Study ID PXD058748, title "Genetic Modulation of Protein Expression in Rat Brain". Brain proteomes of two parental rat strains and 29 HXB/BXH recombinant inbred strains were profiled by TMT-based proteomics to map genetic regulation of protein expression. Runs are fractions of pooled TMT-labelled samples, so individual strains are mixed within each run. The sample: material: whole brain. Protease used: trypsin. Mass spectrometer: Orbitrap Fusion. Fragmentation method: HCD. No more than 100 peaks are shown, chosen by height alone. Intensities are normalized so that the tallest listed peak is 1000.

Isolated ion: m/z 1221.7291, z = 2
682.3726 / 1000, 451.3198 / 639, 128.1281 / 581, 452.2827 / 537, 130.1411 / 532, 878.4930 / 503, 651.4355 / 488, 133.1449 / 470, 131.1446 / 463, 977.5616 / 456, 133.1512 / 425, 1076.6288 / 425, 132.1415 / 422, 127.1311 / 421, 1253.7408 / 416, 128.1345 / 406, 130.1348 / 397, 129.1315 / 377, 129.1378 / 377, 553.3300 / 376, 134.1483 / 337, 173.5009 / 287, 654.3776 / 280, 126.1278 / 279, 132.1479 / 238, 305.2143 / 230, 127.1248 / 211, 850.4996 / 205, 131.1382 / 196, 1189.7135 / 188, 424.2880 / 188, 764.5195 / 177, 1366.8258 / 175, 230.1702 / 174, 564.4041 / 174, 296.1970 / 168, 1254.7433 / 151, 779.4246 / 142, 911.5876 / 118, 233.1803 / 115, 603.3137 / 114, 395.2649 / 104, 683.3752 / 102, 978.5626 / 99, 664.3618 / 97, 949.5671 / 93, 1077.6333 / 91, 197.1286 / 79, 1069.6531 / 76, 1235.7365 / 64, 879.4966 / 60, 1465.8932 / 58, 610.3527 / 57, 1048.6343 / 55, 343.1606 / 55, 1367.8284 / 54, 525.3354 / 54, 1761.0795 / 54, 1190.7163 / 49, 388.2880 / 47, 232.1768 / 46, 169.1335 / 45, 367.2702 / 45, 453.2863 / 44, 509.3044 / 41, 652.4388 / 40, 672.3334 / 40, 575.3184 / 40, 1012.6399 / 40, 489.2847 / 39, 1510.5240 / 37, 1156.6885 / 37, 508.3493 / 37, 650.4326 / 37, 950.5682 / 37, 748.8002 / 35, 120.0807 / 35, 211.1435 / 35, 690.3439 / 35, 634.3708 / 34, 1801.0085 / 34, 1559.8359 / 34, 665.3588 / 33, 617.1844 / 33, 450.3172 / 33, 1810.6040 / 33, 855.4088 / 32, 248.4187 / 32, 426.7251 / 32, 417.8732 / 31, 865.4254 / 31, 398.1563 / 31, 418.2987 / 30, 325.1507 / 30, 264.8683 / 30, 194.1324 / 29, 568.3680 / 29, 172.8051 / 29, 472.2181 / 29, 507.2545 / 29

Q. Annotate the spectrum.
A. 451.32 = y1 +K[TMTpro], 564.40 = y2 +L, 651.44 = y3 +S, 764.52 = y4 +L, 911.59 = y5 +F, 1012.64 = y6 +T, 1069.65 = y7 +G, 1156.69 = y8 +S, 1253.74 = y9 +P, 1366.83 = y10 +L, 1465.89 = y11 +V, 1761.08 = y14 +PVV, 452.28 = b1 +[TMTpro]-F, 553.33 = b2 +T, 682.37 = b3 +E, 779.42 = b4 +P, 878.49 = b5 +V, 977.56 = b6 +V, 1076.63 = b7 +V, 1189.71 = b8 +L, 1235.74 = y9-H2O, 664.36 = b3-H2O, 424.29 = a1, 525.34 = a2, 654.38 = a3, 850.50 = a5, 949.57 = a6, 1048.63 = a7, 169.13 = int PV-CO, 197.13 = int PV, 211.14 = int LP, 296.20 = int PVV, 343.16 = int PSGT, 395.26 = int PVVV, 508.35 = int PVVVL, 603.31 = int PSGTFL, 120.08 = imm(F), 305.21 = intact tag, 126.13 = reporter ion, 127.12 = reporter ion, 127.13 = reporter ion, 128.13 = reporter ion, 128.13 = reporter ion, 129.13 = reporter ion, 129.14 = reporter ion, 130.13 = reporter ion, 130.14 = reporter ion, 131.14 = reporter ion, 131.14 = reporter ion, 132.14 = reporter ion, 132.15 = reporter ion, 133.14 = reporter ion, 133.15 = reporter ion, 134.15 = reporter ion, 453.29 = b1+i, 652.44 = y3+i, 683.38 = b3+i, 879.50 = b5+i, 950.57 = a6+i, 978.56 = b6+i, 1077.63 = b7+i, 1190.72 = b8+i, 1254.74 = y9+i, 1367.83 = y10+i

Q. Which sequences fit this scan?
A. [TMTpro]-FTEPVVVLPSGTFLSLK[TMTpro]
Est. probability: 0.99
Lower-ranked matches: n/a

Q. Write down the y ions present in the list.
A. y1, y2, y3, y4, y5, y6, y7, y8, y9, y10, y11 and y14.

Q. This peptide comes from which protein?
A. Syntaxin binding protein 5L (Stxbp5l, D3ZU84), residues 876 to 892.

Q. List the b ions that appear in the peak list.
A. b1, b2, b3, b4, b5, b6, b7 and b8.